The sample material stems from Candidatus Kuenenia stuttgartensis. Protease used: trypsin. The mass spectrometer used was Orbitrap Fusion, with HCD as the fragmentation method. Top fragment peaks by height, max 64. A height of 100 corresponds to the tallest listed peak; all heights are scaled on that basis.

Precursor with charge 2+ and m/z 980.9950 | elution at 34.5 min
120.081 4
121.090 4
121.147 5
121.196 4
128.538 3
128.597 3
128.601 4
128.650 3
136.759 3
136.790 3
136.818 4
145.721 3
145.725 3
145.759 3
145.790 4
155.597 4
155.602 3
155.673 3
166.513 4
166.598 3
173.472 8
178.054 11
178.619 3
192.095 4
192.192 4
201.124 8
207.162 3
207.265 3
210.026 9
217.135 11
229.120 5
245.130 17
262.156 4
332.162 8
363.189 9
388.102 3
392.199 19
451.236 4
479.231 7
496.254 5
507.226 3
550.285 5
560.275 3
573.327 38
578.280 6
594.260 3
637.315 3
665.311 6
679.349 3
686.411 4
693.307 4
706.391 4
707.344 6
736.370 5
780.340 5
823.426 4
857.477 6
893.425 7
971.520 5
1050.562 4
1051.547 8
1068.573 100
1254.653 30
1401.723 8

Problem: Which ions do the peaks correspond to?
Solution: [(1068.573, "y(10)"), (573.327, "y(5)"), (1254.653, "y(11)"), (392.199, "internal PFF"), (245.130, "internal PF"), (217.135, "internal PF-CO"), (363.189, "y(3)"), (1051.547, "y(10)-NH3"), (1401.723, "y(12)"), (201.124, "a(2)"), (332.162, "internal SPF"), (479.231, "internal SPFF"), (893.425, "b(7)"), (857.477, "y(8)"), (707.344, "b(6)"), (578.280, "internal PFFW"), (496.254, "internal PNGNL"), (229.120, "b(2)"), (971.520, "y(9)"), (120.081, "imm F"), (823.426, "y(14)++"), (686.411, "y(6)"), (1050.562, "y(10)-H2O"), (560.275, "b(5)"), (679.349, "a(6)")]

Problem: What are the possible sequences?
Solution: DISPFFWPNGNLPISEK, 0.99

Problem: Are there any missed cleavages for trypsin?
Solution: No missed cleavages.

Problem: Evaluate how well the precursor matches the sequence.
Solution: From the calculated m/z, 980.9938, an error of +1.2 ppm follows.

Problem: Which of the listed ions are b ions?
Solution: b2, b5, b6 and b7.

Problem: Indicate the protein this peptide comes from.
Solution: Putative membrane protein (KsCSTR_25970, Q1Q762, Kuenenia stuttgartiensis), residues 369 to 385 (other genes whose proteins hold it: 1).